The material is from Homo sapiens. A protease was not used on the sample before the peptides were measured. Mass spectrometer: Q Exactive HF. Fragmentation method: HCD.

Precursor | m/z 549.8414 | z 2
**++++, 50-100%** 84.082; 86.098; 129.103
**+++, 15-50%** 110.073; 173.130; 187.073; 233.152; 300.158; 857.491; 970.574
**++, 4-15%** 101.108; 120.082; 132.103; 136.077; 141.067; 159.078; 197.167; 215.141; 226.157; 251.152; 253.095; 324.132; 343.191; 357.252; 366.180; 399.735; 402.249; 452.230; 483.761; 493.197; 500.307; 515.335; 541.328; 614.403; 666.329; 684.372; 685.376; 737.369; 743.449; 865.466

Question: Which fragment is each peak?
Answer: {"84.08": "imm. K-NH3", "86.10": "imm. L/I", "101.11": "a1", "402.25": "y3", "515.34": "y4", "541.33": "precursor-NH3++", "614.40": "y5", "743.45": "y6", "857.49": "y7", "970.57": "y8"}

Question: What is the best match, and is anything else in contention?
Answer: KLNEVIRQV, probability 99%